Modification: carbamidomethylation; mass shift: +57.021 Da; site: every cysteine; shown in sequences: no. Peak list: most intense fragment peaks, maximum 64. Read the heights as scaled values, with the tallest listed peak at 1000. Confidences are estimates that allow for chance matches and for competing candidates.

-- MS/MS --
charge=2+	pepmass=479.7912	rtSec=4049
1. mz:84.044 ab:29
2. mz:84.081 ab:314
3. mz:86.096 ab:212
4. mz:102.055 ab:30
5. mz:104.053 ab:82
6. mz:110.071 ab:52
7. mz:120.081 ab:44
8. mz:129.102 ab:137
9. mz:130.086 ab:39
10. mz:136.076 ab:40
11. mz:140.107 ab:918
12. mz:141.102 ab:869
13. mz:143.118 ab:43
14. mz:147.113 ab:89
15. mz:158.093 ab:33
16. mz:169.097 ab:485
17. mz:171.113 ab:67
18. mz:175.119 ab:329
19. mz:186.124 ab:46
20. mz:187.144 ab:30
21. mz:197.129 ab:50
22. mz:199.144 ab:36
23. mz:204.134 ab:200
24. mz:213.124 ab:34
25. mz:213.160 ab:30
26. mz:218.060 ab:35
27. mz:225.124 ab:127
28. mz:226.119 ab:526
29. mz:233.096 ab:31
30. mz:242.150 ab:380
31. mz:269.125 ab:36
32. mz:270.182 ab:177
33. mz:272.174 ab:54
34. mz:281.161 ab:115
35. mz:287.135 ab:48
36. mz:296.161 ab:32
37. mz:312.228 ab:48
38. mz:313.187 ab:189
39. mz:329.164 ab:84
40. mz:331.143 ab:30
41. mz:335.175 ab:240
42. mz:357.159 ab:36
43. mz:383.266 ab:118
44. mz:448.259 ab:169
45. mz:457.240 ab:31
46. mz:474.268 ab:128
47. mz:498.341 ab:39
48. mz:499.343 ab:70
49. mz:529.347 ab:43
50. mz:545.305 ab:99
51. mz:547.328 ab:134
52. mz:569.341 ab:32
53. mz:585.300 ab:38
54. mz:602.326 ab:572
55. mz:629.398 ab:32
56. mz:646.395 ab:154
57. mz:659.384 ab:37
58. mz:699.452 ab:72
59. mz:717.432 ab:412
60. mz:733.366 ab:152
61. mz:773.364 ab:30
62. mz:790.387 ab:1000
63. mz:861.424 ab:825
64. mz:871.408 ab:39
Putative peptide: GK(prop)AVVLMGK
Conf.: probable
Not ruled out: nothing close
Molecular formula: C43H79N11O11S | Calculated monoisotopic mass: 957.5681 Da | Matched intensity: 31% | Bonds covered: 7 of 8 | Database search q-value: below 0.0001 | Protein's organism: Homo sapiens | Measured neutral mass: 957.568 Da | Stretches of unproven order: G1-K2
Annotated peaks:
147.113	y1
204.134	y2
335.175	y3
448.259	y4
547.328	y5
646.395	y6
717.432	y7
242.150	b2
313.187	b3
129.102	y1-H2O
130.086	y1-NH3
186.124	y2-H2O
225.124	b2-NH3
296.161	b3-NH3
270.182	int(AVV)
312.228	int(VVL)
383.266	int(AVVL)
84.081	Imm-K-NH3
86.096	Imm-L/I
104.053	Imm-M

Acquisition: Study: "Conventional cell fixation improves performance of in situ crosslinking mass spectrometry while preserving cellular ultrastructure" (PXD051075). Species listed for the study: Escherichia coli and Homo sapiens. Recorded for this sample: strain: A549; material: cells; treatment: 4% formaldehyde fixation; dose: 1 mM labeling reagent; time: 30 min labeling; medium: Ham's F-12K with 10% FBS. Protease used: trypsin. The spectra come from Orbitrap Eclipse, and fragmentation was by HCD.